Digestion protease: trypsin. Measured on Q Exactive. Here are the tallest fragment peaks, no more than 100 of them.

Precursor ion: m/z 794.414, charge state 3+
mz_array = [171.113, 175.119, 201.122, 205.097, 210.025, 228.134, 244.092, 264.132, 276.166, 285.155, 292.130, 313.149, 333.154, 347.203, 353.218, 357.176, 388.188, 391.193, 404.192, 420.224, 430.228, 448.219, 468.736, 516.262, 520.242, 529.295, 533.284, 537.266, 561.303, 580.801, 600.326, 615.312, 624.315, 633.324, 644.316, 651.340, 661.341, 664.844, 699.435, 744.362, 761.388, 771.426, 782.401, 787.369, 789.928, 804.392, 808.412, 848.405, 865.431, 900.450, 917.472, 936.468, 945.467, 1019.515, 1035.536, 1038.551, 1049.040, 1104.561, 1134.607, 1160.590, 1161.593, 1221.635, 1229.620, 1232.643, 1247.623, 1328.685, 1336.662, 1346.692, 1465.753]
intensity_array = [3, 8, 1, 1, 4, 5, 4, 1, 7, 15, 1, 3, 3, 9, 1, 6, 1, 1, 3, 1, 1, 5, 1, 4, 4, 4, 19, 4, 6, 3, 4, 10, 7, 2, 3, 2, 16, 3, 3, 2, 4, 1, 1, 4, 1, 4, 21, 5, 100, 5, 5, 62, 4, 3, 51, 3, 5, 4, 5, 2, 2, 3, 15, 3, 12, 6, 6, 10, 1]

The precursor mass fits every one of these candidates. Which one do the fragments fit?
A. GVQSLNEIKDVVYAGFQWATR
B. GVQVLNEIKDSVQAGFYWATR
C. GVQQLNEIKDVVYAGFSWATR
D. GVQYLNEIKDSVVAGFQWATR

Answer: D
Ion types: b and y; matched: 11 for A, 7 for B, 7 for C and 24 for D.

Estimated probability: 0.99
What each peak is: {"int(VA)": 171.113, "y1": 175.119, "int(GF)": 205.097, "int(VQ)": 228.134, "int(NE)": 244.092, "int(QY-28)": 264.132, "y2": 276.166, "b3": 285.155, "int(QY)": 292.130, "int(GFQ)": 333.154, "y3": 347.203, "int(LNE)": 357.176, "int(AGFQ)": 404.192, "a4": 420.224, "int(KDSV)": 430.228, "b4": 448.219, "y8^2": 468.736, "int(YLNE)": 520.242, "y4": 533.284, "b5": 561.303, "b10^2": 580.801, "b11-18^2": 615.312, "b11^2": 624.315, "y5-17": 644.316, "y5": 661.341, "b12-18^2": 664.844, "b7": 804.392, "y6": 808.412, "y7-17": 848.405, "y7": 865.431, "b8-17": 900.450, "b8": 917.472, "y8": 936.468, "y9": 1035.536, "y18^2": 1049.040, "y19-17^2": 1104.561, "y10": 1134.607, "b10": 1160.590, "b10 iso1": 1161.593, "y11": 1221.635, "b11-18": 1229.620, "b11": 1247.623, "b12-18": 1328.685, "y12": 1336.662, "b12": 1346.692}